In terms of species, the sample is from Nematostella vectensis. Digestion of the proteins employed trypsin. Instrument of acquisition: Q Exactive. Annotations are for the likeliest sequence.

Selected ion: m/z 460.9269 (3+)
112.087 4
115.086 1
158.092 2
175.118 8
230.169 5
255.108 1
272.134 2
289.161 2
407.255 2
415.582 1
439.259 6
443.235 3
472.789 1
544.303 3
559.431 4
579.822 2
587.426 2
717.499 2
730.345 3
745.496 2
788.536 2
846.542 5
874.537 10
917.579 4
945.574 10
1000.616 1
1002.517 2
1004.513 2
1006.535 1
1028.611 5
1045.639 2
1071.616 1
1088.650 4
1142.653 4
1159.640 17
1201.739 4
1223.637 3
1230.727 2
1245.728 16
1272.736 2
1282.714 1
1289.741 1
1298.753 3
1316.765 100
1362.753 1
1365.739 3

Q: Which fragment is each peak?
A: 175.118 (y1+ +R), 289.161 (y2+ +N), 587.426 (b1+ +[TMT6plex]-K[TMT6plex]), 745.496 (b3+ +GT), 874.537 (b4+ +E), 945.574 (b5+ +A), 158.092 (y1-NH3+), 272.134 (y2-NH3+), 443.235 (y4-CH4SO+), 730.345 (y7-CH4SO+), 1028.611 (b6-CH4SO+), 1142.653 (b7-CH4SO+), 559.431 (a1+), 717.499 (a3+), 846.542 (a4+), 917.579 (a5+), 112.087 (immonium R-NH3), 230.169 (whole tag)

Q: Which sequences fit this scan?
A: [TMT6plex]-K[TMT6plex]GTEAM[Oxidation]NR
Est. probability: 0.99
Alternatives: n/a

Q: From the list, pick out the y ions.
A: y1 and y2.